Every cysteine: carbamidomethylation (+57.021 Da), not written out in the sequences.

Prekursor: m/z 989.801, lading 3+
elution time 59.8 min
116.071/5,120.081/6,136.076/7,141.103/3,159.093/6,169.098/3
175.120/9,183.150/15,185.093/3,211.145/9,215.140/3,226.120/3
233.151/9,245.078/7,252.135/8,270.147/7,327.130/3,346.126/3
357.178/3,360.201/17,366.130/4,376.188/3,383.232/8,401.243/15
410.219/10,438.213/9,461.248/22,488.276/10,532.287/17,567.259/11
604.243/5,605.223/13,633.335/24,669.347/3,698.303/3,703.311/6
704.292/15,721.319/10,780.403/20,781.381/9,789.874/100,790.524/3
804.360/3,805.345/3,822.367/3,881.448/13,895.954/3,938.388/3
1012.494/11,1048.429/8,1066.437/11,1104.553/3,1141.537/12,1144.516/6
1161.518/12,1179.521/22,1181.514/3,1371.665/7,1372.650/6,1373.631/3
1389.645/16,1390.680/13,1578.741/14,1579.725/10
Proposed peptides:
1) QQSYDVTDELPLPPGWEMTFTATGQR 99%
Mods: none; Formula: C131H195N33O44S; Matched intensity: 73%; Protein match: WW domain-containing transcription regulator protein 1 (WWTR1, Q9GZV5); Protein positions: 115-140; Species: Homo sapiens; Neutral mass: 2966.381 Da; Order taken from the database: Q1-V6, D8-E9, P11-L12, P13-W16, G24-Q25
Peak annotations: immonium F (120.081) | immonium Y (136.076) | immonium W (159.093) | y1 (175.120) | internal-LP-CO (183.150) | internal-LP (211.145) | internal-DE (245.078) | internal-PPG (252.135) | b3-NH3 (327.130) | internal-TDE (346.126) | y3 (360.201) | internal-SYD (366.130) | internal-PPGW (438.213) | y4 (461.248) | y5 (532.287) | internal-PPGWE (567.259) | b5-H2O (604.243) | b5-NH3 (605.223) | y6 (633.335) | internal-PPGWEM (698.303) | b6-H2O (703.311) | b6-NH3 (704.292) | b6 (721.319) | y7 (780.403) | y14²⁺ (789.874) | b7-H2O (804.360) | b7-NH3 (805.345) | b7 (822.367) | y8 (881.448) | y9 (1012.494) | b9-H2O (1048.429) | b9 (1066.437) | y10 (1141.537) | b10-H2O (1161.518) | b10 (1179.521) | y14 (1578.741)

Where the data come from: The biological material was derived from Homo sapiens. For digestion, trypsin was used. How were the ions fragmented? By HCD.